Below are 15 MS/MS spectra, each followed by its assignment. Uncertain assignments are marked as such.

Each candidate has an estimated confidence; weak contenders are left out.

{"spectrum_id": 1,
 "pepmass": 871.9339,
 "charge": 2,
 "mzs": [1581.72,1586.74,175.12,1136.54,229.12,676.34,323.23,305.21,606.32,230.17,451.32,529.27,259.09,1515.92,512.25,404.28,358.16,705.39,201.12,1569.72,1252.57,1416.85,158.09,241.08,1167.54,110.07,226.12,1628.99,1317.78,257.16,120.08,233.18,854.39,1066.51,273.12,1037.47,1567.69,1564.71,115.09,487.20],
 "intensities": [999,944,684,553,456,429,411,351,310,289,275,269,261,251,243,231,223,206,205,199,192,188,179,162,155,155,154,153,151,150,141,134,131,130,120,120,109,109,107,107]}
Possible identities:
  (tmtpro)-WDVMTEFPQER at M+1 | 99%
Fragment ions:
175.12: y1
529.27: y4
676.34: y5
1037.47: y8
1136.54: y9
606.32: b2
705.39: b3
1066.51: b6
158.09: y1-NH3
512.25: y4-NH3
120.08: Imm-F
305.21: cleaved tag

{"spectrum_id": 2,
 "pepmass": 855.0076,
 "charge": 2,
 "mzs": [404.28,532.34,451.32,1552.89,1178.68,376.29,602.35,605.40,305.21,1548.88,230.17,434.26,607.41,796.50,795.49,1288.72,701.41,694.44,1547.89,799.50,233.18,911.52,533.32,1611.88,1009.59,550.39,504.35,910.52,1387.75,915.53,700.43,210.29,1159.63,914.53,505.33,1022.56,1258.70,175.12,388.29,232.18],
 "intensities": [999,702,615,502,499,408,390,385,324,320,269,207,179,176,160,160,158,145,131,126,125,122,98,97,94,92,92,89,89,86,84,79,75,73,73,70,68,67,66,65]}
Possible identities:
  (tmtpro)-VQPAVDTSGVK(tmtpro) | 99%
Fragment ions:
451.32: y1
550.39: y2
607.41: y3
694.44: y4
795.49: y5
910.52: y6
1009.59: y7
404.28: b1
532.34: b2
700.43: b4
799.50: b5
914.53: b6
1159.63: b9
1258.70: b10
1288.72: y10-NH3
376.29: a1
504.35: a2
305.21: cleaved tag

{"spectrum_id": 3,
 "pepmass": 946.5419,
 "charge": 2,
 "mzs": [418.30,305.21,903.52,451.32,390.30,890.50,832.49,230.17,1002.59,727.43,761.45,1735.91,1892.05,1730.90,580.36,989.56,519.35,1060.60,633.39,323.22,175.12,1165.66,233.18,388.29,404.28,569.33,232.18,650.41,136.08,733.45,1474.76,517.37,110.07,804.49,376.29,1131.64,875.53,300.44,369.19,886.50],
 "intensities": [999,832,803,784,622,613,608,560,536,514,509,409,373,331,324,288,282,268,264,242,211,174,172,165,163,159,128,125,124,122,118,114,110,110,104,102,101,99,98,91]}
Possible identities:
  (tmtpro)-ITNQAAVYFEK(tmtpro) | 99%
Fragment ions:
451.32: y1
580.36: y2
727.43: y3
890.50: y4
989.56: y5
1060.60: y6
1131.64: y7
418.30: b1
519.35: b2
633.39: b3
761.45: b4
832.49: b5
903.52: b6
1002.59: b7
1165.66: b8
886.50: b6-NH3
390.30: a1
733.45: a4
804.49: a5
875.53: a6
136.08: Imm-Y
305.21: cleaved tag

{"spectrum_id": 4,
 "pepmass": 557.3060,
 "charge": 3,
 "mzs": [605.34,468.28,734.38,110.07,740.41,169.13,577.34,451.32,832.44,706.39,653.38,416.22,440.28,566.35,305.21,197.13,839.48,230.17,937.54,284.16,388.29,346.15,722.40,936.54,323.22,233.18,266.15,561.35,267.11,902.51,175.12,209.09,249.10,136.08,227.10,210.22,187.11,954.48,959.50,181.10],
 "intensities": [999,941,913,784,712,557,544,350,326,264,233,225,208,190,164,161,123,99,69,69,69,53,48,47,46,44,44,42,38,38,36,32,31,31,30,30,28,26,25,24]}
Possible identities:
  (tmtpro)-YHEPVSSDK(tmtpro) | 99%
Fragment ions:
451.32: y1
566.35: y2
653.38: y3
740.41: y4
839.48: y5
936.54: y6
468.28: b1
605.34: b2
734.38: b3
416.22: b4++
722.40: y4-H2O
440.28: a1
577.34: a2
706.39: a3
169.13: int(PV-CO)
187.11: int(VS)
197.13: int(PV)
209.09: int(EP-H2O)
227.10: int(EP)
249.10: int(HE-H2O)
266.15: int(PVS-H2O)
267.11: int(HE)
284.16: int(PVS)
110.07: Imm-H
136.08: Imm-Y
305.21: cleaved tag

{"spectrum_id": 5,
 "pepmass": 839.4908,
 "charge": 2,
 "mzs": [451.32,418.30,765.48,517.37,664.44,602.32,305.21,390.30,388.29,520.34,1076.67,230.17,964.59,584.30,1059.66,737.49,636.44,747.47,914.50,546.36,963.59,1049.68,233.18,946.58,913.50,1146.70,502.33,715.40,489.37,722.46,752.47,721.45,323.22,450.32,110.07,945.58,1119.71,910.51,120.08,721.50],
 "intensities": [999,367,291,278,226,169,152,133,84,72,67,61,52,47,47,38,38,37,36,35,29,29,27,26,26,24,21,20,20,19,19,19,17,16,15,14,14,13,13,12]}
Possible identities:
  (tmtpro)-IVFTPTIC(triox)K(tmtpro) | 90%
Fragment ions:
451.32: y1
602.32: y2
715.40: y3
913.50: y5
418.30: b1
517.37: b2
664.44: b3
765.48: b4
963.59: b6
1076.67: b7
584.30: y2-H2O
747.47: b4-H2O
945.58: b6-H2O
390.30: a1
489.37: a2
636.44: a3
737.49: a4
120.08: Imm-F
305.21: cleaved tag

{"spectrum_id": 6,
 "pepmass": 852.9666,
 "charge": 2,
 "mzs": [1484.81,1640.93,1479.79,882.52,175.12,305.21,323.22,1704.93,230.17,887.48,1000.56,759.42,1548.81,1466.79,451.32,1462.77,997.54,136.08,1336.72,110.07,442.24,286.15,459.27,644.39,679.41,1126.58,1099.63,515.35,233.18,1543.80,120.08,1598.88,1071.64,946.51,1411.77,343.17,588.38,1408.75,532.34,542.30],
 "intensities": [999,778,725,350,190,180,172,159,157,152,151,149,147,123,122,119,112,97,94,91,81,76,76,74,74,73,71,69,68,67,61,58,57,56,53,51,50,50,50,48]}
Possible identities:
  (tmtpro)-PLEDQLVM(ox)VGQR | 99%
Fragment ions:
175.12: y1
459.27: y4
946.51: y8
515.35: b2
644.39: b3
759.42: b4
887.48: b5
1000.56: b6
1099.63: b7
286.15: y2-NH3
343.17: y3-NH3
442.24: y4-NH3
542.30: y5-CH4SO
882.52: y8-CH4SO
997.54: y9-CH4SO
1126.58: y10-CH4SO
1071.64: a7
1704.93: parent
305.21: cleaved tag

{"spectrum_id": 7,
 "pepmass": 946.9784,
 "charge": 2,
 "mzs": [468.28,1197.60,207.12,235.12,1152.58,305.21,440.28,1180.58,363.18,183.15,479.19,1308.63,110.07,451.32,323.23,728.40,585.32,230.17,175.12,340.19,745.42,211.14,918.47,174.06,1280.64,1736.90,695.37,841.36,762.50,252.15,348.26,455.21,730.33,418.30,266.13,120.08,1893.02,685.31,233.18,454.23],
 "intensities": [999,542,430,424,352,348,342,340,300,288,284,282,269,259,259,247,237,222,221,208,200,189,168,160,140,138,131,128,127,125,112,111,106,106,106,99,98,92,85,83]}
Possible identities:
  (tmtpro)-YPYW(diox)PHQPIENL | 40%
Fragment ions:
585.32: y5
468.28: b1
728.40: b3
1180.58: b6
1308.63: b7
695.37: y6-H2O
440.28: a1
1152.58: a6
1280.64: a7
340.19: int(PIE)
363.18: int(PHQ)
454.23: int(PIEN)
479.19: int(PYW(diox))
841.36: int(PYW(diox)PHQ)
110.07: Imm-H
305.21: cleaved tag

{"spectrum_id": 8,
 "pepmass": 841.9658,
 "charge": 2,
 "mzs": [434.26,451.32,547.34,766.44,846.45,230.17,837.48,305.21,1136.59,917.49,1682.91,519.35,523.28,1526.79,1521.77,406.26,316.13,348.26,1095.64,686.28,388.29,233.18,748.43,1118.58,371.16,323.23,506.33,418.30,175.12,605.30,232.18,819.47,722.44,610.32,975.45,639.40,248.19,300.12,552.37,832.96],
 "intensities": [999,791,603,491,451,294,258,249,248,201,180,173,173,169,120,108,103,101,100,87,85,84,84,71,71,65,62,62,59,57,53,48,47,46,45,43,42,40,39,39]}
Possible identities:
  (tmtpro)-EIPSDAPW(diox)K(tmtpro) | 90%
Fragment ions:
451.32: y1
766.44: y3
837.48: y4
1136.59: y7
434.26: b1
547.34: b2
846.45: b5
917.49: b6
748.43: y3-H2O
819.47: y4-H2O
1118.58: y7-H2O
406.26: a1
519.35: a2
832.96: parent-H2O++
300.12: int(PSD)
316.13: int(PW(diox))
371.16: int(PSDA)
686.28: int(PSDAPW(diox))
305.21: cleaved tag

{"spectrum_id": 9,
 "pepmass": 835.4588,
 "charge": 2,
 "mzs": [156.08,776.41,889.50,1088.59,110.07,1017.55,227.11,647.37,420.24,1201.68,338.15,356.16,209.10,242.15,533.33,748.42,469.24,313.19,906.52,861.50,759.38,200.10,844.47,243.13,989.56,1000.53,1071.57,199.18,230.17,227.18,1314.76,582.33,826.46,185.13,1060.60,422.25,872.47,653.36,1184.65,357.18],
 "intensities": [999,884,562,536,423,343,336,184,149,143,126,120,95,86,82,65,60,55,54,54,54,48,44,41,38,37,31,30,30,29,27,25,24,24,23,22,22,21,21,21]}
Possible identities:
  (tmtpro)-DLNELQALIEAH | 99%
Fragment ions:
156.08: y1
227.11: y2
356.16: y3
469.24: y4
582.33: y5
653.36: y6
420.24: b1
533.33: b2
647.37: b3
776.41: b4
889.50: b5
1017.55: b6
1088.59: b7
1201.68: b8
1314.76: b9
209.10: y2-H2O
338.15: y3-H2O
759.38: b4-NH3
872.47: b5-NH3
1000.53: b6-NH3
1071.57: b7-NH3
1184.65: b8-NH3
748.42: a4
861.50: a5
989.56: a6
1060.60: a7
185.13: int(AL)
199.18: int(LI-CO)
200.10: int(QA)
227.18: int(LI)
242.15: int(LQ)
243.13: int(EL)
313.19: int(LQA)
357.18: int(LNE)
110.07: Imm-H

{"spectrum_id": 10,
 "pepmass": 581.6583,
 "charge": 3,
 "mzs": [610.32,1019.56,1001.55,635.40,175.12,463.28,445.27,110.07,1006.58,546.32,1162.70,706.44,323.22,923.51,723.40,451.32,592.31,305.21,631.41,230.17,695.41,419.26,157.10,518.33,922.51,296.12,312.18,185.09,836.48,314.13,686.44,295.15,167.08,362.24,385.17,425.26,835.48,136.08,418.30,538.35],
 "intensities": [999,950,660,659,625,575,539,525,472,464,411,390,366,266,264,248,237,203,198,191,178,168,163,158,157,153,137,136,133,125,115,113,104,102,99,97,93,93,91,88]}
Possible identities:
  (tmtpro)-GTM(ox)IPSEAPLLHR at M+1 | 99%
Fragment ions:
175.12: y1
312.18: y2
425.26: y3
538.35: y4
635.40: y5
706.44: y6
835.48: y7
922.51: y8
1019.56: y9
362.24: b1
463.28: b2
610.32: b3
723.40: b4
295.15: y2-NH3
1001.55: y9-H2O
445.27: b2-H2O
546.32: b3-CH4SO
592.31: b3-H2O
695.41: a4
157.10: int(PS-CO)
167.08: int(PS-H2O)
185.09: int(PS)
296.12: int(PSE-H2O)
314.13: int(PSE)
385.17: int(PSEA)
110.07: Imm-H
305.21: cleaved tag
836.48: y7 isotope
923.51: y8 isotope

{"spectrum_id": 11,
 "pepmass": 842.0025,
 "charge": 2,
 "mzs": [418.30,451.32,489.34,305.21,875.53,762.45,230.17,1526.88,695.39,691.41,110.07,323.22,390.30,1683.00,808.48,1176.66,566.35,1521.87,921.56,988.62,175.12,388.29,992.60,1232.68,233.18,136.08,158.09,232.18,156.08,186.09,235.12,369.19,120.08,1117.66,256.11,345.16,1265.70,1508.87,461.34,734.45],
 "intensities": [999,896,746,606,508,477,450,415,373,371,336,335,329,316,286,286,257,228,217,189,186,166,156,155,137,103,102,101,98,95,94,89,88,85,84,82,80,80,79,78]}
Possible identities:
  (tmtpro)-LAW(ox)ALIEDK(tmtpro) | 90%
Fragment ions:
451.32: y1
566.35: y2
695.39: y3
808.48: y4
921.56: y5
992.60: y6
1265.70: y8
418.30: b1
489.34: b2
691.41: b3
762.45: b4
875.53: b5
988.62: b6
1117.66: b7
1232.68: b8
1176.66: y7-H2O
390.30: a1
461.34: a2
734.45: a4
1683.00: parent
345.16: int(AW(ox)A)
305.21: cleaved tag

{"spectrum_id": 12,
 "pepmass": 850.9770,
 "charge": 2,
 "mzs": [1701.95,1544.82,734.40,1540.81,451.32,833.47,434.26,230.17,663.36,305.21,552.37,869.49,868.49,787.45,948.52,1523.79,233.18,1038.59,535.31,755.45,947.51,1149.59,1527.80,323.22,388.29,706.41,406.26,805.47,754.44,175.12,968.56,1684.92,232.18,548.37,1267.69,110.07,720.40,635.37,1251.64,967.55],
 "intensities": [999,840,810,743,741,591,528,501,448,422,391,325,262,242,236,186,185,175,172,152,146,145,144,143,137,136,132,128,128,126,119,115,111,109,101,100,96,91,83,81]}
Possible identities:
  (tmtpro)-ETQAVNW(ox)TK(tmtpro) | 90%
Fragment ions:
451.32: y1
552.37: y2
754.44: y3
868.49: y4
967.55: y5
1038.59: y6
1267.69: y8
434.26: b1
535.31: b2
663.36: b3
734.40: b4
833.47: b5
947.51: b6
1149.59: b7
406.26: a1
635.37: a3
706.41: a4
805.47: a5
305.21: cleaved tag

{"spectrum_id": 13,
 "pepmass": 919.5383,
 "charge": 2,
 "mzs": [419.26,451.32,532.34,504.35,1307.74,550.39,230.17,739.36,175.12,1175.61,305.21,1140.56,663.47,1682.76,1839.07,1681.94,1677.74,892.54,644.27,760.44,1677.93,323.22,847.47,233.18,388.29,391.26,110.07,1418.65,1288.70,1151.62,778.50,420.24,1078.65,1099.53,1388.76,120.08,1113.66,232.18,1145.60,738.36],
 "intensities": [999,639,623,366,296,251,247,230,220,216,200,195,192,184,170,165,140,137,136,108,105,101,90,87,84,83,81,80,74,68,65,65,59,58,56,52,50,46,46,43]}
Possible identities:
  (tmtpro)-NIPMSVNDIVK(tmtpro) | 99%
Fragment ions:
451.32: y1
550.39: y2
663.47: y3
778.50: y4
892.54: y5
1078.65: y7
419.26: b1
532.34: b2
760.44: b4
847.47: b5
1175.61: b8
1288.70: b9
391.26: a1
504.35: a2
644.27: int(PMSVND)
305.21: cleaved tag

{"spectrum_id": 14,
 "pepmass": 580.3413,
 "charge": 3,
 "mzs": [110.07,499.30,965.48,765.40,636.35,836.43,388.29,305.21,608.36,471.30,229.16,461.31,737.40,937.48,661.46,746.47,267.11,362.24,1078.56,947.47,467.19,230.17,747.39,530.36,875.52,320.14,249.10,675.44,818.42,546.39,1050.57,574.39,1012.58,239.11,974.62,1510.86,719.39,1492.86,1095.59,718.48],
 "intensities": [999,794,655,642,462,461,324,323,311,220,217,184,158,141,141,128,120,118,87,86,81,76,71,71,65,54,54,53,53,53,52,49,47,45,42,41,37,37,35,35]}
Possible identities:
  (tmtpro)-GHHEAEIK(tmtpro)PL | 98%
Fragment ions:
229.16: y2
661.46: y3
974.62: y6
362.24: b1
499.30: b2
636.35: b3
765.40: b4
836.43: b5
965.48: b6
1078.56: b7
1510.86: b8
747.39: b4-H2O
818.42: b5-H2O
947.47: b6-H2O
1492.86: b8-H2O
471.30: a2
608.36: a3
737.40: a4
937.48: a6
1050.57: a7
239.11: int(HE-CO)
249.10: int(HE-H2O)
267.11: int(HE)
467.19: int(HEAE)
530.36: int(K(tmtpro)P)
546.39: int(IK(tmtpro))
675.44: int(EIK(tmtpro))
746.47: int(AEIK(tmtpro))
110.07: Imm-H
305.21: cleaved tag

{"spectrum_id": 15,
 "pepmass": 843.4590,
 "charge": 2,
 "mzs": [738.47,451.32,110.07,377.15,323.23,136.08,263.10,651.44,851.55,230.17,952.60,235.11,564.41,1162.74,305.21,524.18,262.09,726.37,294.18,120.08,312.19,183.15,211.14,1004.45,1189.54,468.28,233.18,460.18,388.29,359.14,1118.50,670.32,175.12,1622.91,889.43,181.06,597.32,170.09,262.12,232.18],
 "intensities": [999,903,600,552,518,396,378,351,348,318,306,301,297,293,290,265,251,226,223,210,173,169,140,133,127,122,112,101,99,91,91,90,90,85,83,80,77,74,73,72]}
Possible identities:
  DFNM(ox)PLTISSLK(tmtpro) | 99%
Fragment ions:
451.32: y1
564.41: y2
651.44: y3
738.47: y4
851.55: y5
952.60: y6
1162.74: y8
263.10: b2
377.15: b3
524.18: b4
359.14: b3-H2O
460.18: b4-CH4SO
670.32: b6-CH4SO
235.11: a2
183.15: int(PL-CO)
211.14: int(PL)
262.09: int(NM(ox))
262.12: int(FN)
294.18: int(PLT-H2O)
312.19: int(PLT)
120.08: Imm-F
305.21: cleaved tag

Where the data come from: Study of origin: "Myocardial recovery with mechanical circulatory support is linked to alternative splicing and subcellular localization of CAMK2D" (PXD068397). Taxon: Homo sapiens. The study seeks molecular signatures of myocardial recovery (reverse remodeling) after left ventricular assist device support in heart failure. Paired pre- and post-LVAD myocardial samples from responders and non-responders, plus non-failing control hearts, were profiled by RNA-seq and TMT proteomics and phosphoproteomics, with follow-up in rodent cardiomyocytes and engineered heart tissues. Heart tissue reduced/alkylated (TCEP, chloroacetamide), SP3 Lys-C/trypsin digestion, TiO2 then Fe-NTA phosphopeptide enrichment, TMTpro labelling, high-pH reversed-phase fractionation into 12 fractions, nanoLC C18 on Q Exactive HF-X, DDA top15 HCD. Peptides were generated by digestion with trypsin. The measurements were made on Q Exactive HF-X. The software merged each recognised isotope cluster into one peak at charge 1.